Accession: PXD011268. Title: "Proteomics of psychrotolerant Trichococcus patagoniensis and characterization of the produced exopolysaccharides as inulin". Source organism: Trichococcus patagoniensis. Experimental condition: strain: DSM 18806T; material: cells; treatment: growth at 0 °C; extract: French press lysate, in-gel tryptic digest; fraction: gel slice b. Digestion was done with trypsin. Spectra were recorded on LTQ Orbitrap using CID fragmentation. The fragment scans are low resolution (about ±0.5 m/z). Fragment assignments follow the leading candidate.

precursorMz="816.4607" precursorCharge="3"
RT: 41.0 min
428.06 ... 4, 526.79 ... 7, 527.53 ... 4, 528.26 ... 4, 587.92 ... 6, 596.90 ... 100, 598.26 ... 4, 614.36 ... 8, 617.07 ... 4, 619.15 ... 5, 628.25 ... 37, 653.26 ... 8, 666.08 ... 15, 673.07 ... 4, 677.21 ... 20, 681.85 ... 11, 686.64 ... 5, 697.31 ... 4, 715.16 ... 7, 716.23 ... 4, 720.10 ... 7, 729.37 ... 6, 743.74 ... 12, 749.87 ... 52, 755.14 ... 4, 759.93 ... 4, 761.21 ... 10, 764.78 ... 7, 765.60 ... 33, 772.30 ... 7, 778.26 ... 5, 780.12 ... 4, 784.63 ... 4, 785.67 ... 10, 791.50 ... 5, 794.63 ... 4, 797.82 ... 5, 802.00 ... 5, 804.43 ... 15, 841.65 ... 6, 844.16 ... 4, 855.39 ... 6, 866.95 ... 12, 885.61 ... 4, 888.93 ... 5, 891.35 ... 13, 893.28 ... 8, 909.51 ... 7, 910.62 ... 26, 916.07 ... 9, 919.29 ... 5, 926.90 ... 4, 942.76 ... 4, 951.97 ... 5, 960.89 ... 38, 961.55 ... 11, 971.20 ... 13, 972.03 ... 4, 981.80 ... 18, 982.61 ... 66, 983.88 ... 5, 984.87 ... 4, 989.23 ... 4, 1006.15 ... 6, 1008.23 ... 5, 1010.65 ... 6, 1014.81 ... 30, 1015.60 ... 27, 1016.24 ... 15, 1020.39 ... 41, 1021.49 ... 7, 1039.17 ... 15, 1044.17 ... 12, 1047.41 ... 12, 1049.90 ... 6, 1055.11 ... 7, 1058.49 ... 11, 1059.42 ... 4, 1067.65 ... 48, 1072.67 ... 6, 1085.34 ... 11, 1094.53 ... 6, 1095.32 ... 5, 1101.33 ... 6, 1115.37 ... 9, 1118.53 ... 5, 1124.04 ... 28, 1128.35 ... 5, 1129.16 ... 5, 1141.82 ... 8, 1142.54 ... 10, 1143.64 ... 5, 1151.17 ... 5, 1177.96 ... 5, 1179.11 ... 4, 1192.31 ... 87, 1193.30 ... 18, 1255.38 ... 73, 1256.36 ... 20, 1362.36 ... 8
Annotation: y6 at 666.08; y8 +QV at 893.28; y9 +D at 1008.23; y11 +PS at 1192.31; y11(2+) at 596.90; y12(2+) +L at 653.26; y13 +G at 1362.36; y13(2+) at 681.85; y16(2+) +EKI at 866.95; y17(2+) +S at 910.62; y18(2+) +T at 960.89; y20(2+) +GV at 1039.17; y21(2+) +G at 1067.65; y22(2+) +L at 1124.04; y22(3+) at 749.87; b5 at 428.06; b8 +VTS at 715.16; b9 +E at 844.16; b11 +KI at 1085.34; b13 +GL at 1255.38; b14(2+) +P at 677.21; b18(2+) at 891.35; b19(2+) +A at 926.90; b23-H2O(2+) at 1141.82; b13(2+) or b7 at 628.25; b8+i at 716.23; y11+i at 1193.30; b13+i at 1256.36
What it could be:
* SILGGVTSEKIGLPSDQVATYLAK | 0.99
Modifications: none
Molecular formula: C109H183N27O36
Precursor error: +11.6 ppm
Intensity explained: 52%
Protein: Cell elongation-specific peptidoglycan D,D-transpeptidase (C8U37_10711, A0A2T5ILE0)
Position in protein: 231-254
Taxon: Trichococcus patagoniensis
Residues the ladder does not order: S1-I2, K10-I11, Q17-V18, T20-K24